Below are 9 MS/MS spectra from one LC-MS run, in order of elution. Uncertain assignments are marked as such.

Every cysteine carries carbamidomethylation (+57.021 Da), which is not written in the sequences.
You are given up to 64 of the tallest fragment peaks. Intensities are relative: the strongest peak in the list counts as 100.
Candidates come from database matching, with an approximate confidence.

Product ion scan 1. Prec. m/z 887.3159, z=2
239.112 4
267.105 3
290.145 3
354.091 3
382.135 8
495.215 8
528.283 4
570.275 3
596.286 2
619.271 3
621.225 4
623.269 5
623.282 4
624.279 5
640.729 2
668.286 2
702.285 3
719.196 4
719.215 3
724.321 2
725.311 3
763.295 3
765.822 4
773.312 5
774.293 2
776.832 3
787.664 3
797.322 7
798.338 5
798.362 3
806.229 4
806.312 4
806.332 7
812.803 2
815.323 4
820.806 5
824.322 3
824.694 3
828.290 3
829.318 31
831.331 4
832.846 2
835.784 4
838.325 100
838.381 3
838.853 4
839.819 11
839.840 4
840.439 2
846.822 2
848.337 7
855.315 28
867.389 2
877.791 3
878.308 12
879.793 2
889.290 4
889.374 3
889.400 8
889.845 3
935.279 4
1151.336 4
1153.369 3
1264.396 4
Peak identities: a2 (239.112); b2 (267.105); y2 (290.145); b3 (382.135); b4 (495.215); y5-H3PO4 (621.225); b5 (623.282); y5 (719.215); b6 (724.321); y6 (806.229); parent-H3PO4++ (838.325); parent-CH4SO++ (855.315); parent-H2O++ (878.308); y7 (935.279); y9 (1151.336)
Plausible peptides:
1. HEDLQTDESS[+79.9663]M[+15.9949]DDR (0.90)
2. HEDLQTDES[+79.9663]SM[+15.9949]DDR (0.05)
The site of the modification is ambiguous.
PTMs: phosphorylation on S10 and oxidation on M11; Elemental formula: C64H101N20O35PS; Intensity explained: 47%; Bond coverage: 9 of 13; Residues whose order the peaks leave open: H1-E2, S10-D12, D13-R14

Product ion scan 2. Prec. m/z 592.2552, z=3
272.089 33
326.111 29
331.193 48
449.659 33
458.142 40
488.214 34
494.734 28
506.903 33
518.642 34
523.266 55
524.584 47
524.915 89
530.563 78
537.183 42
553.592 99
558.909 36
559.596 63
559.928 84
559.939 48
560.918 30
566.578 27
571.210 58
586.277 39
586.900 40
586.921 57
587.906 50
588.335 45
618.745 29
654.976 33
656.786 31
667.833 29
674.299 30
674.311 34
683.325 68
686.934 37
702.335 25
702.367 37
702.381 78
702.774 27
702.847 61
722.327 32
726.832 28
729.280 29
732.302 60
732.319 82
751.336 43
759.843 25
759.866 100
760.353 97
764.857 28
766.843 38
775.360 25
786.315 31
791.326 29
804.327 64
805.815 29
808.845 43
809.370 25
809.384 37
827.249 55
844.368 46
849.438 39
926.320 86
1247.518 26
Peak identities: y3 (331.193); b5-H3PO4 (458.142); b9-H3PO4++ (488.214); y9-H2O++ (523.266); parent-H3PO4+++ (559.596); parent-H3PO4+++ iso1 (559.928); y5 (588.335); y11++ (667.833); y12-H3PO4++ (702.335); y6 (702.381); b13-H3PO4++ (722.327); b7-H3PO4 (729.280); y12++ (751.336); y13-H3PO4++ (759.866); b14-H2O++ (805.815); y13++ (808.845); b7 (827.249); y14++ (844.368); y7 (849.438); b8 (926.320)
Plausible peptides:
1. SADS[+79.9663]DRDVFNEKPSK (0.99)
PTMs: phosphorylation on S4; Elemental formula: C70H112N21O31P; Intensity explained: 34%; Bond coverage: 9 of 14; Residues whose order the peaks leave open: D5-D7, E11-K12, P13-K15

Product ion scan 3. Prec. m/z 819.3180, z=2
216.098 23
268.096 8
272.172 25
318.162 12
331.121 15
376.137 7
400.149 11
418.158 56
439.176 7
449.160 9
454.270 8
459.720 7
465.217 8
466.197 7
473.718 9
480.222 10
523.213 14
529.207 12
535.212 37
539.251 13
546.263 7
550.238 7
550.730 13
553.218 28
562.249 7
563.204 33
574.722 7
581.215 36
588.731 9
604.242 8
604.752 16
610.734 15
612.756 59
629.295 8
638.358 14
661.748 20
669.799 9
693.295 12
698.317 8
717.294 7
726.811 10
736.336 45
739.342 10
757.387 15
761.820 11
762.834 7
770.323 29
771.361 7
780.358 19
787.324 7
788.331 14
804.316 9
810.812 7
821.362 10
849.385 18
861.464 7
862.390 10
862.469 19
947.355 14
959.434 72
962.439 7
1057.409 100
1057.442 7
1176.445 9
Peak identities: b2 (216.098); y2 (272.172); b3 (331.121); b4-H2O (400.149); b4 (418.158); y3 (439.176); y4-H3PO4 (454.270); y9-H3PO4++ (480.222); y9++ (529.207); b5-H2O (563.204); b5 (581.215); y10++ (610.734); y6-H3PO4 (638.358); b7-H2O (717.294); y13-H3PO4++ (726.811); y6 (736.336); parent-H3PO4++ (770.323); b8-H3PO4 (804.316); parent-NH3++ (810.812); y8-H3PO4 (862.390); y9-H3PO4 (959.434); y9 (1057.409)
Plausible peptides:
1. SQDSYPGS[+79.9663]PSLS[+79.9663]PR (0.98)
PTMs: phosphorylation on S8 and phosphorylation on S12; Elemental formula: C62H98N18O30P2; Intensity explained: 51%; Bond coverage: 7 of 13; Residues whose order the peaks leave open: S1-Q2, P6-S8, P9-L11, P13-R14

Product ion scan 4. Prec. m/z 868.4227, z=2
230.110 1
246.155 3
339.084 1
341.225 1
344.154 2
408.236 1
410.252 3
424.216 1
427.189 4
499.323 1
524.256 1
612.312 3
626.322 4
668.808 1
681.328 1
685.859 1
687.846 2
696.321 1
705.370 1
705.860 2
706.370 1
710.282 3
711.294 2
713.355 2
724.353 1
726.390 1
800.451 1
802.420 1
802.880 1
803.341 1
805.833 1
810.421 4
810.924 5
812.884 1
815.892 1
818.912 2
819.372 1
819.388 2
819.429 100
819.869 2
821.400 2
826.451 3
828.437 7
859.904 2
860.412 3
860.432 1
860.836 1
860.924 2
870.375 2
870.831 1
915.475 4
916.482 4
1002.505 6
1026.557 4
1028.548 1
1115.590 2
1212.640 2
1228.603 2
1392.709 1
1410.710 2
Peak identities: y2 (246.155); b3 (341.225); y3-NH3 (344.154); b4-H3PO4 (410.252); b6-H3PO4 (612.312); y6 (626.322); y7-NH3 (696.321); y14-H3PO4++ (705.860); b6 (710.282); y7 (713.355); parent-H3PO4++ (819.429); y8 (826.451); parent-NH3++ (859.904); parent-NH3++ iso1 (860.412); y10 (1026.557); y12 (1228.603); b14-H3PO4 (1392.709); y14-H3PO4 (1410.710)
Plausible peptides:
1. RALS[+79.9663]SDSILSPAPDAR (0.95)
PTMs: phosphorylation on S4; Elemental formula: C69H119N22O28P; Intensity explained: 63%; Bond coverage: 7 of 15; Residues whose order the peaks leave open: R1-L3, S5-D6, S7-I8, P11-D14, A15-R16

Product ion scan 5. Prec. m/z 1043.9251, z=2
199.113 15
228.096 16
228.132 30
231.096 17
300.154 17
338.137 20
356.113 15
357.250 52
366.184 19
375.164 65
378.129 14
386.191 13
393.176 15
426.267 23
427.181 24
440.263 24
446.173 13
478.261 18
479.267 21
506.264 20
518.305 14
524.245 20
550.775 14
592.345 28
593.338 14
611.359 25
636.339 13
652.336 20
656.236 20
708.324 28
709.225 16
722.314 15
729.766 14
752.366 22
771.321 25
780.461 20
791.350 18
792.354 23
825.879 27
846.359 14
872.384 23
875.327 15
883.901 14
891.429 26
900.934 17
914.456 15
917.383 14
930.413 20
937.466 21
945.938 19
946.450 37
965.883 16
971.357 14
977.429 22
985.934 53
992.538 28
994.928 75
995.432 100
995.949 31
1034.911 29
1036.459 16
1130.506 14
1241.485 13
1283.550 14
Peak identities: b3-H2O (228.096); y3 (357.250); b4-H2O (375.164); b4 (393.176); y4-H3PO4 (426.267); a5 (478.261); b5 (506.264); y4 (524.245); y6 (708.324); b8-H2O (791.350); y15-H3PO4++ (872.384); y7 (875.327); b9 (937.466); parent-H3PO4++ (994.928); parent-H3PO4++ iso1 (995.432); parent-H2O++ (1034.911)
Plausible peptides:
1. ASSFLDTSKDCS[+79.9663]PSS[+79.9663]PLK (0.45)
2. ASSFLDTS[+79.9663]KDCSPSS[+79.9663]PLK (0.20)
3. ASSFLDT[+79.9663]SKDCSPSS[+79.9663]PLK (0.10)
4. ASSFLDTSKDCSPS[+79.9663]S[+79.9663]PLK (0.10)
5. none of these (0.15)
The site of the modification is ambiguous.

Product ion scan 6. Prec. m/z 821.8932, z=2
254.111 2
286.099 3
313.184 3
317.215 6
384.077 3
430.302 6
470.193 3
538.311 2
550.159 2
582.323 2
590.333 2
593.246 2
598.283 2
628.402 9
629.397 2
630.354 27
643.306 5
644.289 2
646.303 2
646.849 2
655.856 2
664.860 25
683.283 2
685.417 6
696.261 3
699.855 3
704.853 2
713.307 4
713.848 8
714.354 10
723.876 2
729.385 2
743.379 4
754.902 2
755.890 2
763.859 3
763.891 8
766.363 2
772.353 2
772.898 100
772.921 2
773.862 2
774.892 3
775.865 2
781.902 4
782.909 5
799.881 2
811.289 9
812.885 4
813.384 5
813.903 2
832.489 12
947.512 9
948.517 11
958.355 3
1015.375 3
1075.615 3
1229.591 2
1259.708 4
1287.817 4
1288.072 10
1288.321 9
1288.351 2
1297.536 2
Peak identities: b3-H3PO4 (286.099); internal PSK (313.184); y3 (317.215); b3 (384.077); y4 (430.302); b5-H3PO4 (470.193); y10++ (538.311); b5-H2O (550.159); b6-H3PO4 (598.283); y6 (628.402); y12++ (630.354); b13-H3PO4++ (643.306); y13-H3PO4++ (664.860); b13-H2O++ (683.283); y7 (685.417); b6 (696.261); b14-H3PO4++ (699.855); y13-H2O++ (704.853); b7-H3PO4 (713.307); y13++ (713.848); y13++ iso1 (714.354); y14-H3PO4++ (729.385); parent-H3PO4++ (772.898); b7 (811.289); parent-H2O++ (812.885); parent-NH3++ (813.384); y8 (832.489); y9 (947.512); b8 (958.355); b9 (1015.375); y10 (1075.615); y12 (1259.708)
Plausible peptides:
1. SES[+79.9663]PSKDFGPTLGLK (0.99)
PTMs: phosphorylation on S3; Elemental formula: C69H112N17O27P; Intensity explained: 74%; Bond coverage: 9 of 14; Residues whose order the peaks leave open: S1-E2, P4-S5, P10-T11, G13-K15

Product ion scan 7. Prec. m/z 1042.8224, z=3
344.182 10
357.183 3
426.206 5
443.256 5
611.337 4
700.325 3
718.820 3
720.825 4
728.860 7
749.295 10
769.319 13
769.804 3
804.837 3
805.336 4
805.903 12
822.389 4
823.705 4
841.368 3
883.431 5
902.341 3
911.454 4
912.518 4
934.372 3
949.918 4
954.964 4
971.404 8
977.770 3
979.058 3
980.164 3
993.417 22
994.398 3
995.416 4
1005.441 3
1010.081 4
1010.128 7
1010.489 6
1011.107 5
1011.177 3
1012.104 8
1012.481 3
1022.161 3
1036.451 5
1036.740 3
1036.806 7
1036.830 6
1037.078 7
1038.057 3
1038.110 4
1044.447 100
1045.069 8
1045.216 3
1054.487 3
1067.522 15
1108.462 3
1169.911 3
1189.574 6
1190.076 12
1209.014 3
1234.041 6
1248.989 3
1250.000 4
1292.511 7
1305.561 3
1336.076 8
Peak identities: b3 (357.183); b4-H3PO4 (426.206); y16++ (728.860); b7 (749.295); y18++ (805.903); y21++ (911.454); y10 (912.518); y22++ (954.964); b9 (993.417); y24-NH3++ (1010.489); parent-H2O+++ (1036.806); y25++ (1067.522); y27++ (1189.574); y27++ iso1 (1190.076); b13 (1305.561)
Plausible peptides:
1. RAES[+79.9663]PGAPFPGASGPGPGPGAGM[+15.9949]DGPGASAVVVR (0.90)
PTMs: phosphorylation on S4 and oxidation on M23; Elemental formula: C130H205N40O46PS; Intensity explained: 28%; Bond coverage: 8 of 33; Residues whose order the peaks leave open: R1-E3, S4-A7, P8-F9, P10-A12, G14-G16, P17-G18, P19-D24, G25-R34

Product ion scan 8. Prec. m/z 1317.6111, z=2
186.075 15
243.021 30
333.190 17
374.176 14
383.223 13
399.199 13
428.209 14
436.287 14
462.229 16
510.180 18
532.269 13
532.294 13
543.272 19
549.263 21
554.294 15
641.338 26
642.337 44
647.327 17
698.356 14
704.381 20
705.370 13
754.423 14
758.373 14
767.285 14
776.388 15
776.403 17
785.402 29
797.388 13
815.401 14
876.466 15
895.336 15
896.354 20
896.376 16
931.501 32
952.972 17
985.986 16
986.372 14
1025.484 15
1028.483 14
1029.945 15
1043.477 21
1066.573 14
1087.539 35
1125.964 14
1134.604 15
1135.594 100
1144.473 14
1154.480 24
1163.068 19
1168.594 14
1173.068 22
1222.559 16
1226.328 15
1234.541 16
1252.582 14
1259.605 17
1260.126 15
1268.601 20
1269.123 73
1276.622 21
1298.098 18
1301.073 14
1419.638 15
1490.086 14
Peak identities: y2 (333.190); y3 (462.229); y4 (549.263); y6-H2O (758.373); y6 (776.388); b8-H3PO4 (797.388); b19++ (1043.477); y9 (1087.539); b11 (1234.541)
Plausible peptides:
1. RQSSTPS[+79.9663]APELGQQPDVNISEWK (0.35)
2. RQSST[+79.9663]PSAPELGQQPDVNISEWK (0.20)
3. RQSS[+79.9663]TPSAPELGQQPDVNISEWK (0.20)
4. RQS[+79.9663]STPSAPELGQQPDVNISEWK (0.10)
The site of the modification is ambiguous.

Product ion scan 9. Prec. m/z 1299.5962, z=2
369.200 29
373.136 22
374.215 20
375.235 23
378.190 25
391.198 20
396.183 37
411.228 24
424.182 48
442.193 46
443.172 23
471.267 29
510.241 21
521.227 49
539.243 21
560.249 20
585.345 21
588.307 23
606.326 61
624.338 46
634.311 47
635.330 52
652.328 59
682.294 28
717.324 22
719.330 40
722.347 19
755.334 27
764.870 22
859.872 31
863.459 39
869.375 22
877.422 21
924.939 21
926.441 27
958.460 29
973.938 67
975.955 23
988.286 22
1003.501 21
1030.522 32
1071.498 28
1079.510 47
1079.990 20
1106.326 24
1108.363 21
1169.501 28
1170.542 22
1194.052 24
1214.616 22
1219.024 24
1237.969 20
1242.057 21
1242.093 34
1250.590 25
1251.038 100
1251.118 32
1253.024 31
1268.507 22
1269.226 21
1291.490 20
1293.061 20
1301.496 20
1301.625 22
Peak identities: y3 (374.215); b4-H2O (424.182); b4 (442.193); y4 (471.267); b5 (539.243); a6 (624.338); b6 (652.328); y15-H2O++ (859.872); y17++ (973.938); b13-H3PO4 (1301.625)
Plausible peptides:
1. EPSQPLPLPSEGS[+79.9663]LEDEELPAQR (0.65)
2. EPSQPLPLPS[+79.9663]EGSLEDEELPAQR (0.25)
The site of the modification is ambiguous.

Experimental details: Sampled organism(s): Homo sapiens. Enzyme: trypsin. Instrument = autoflex.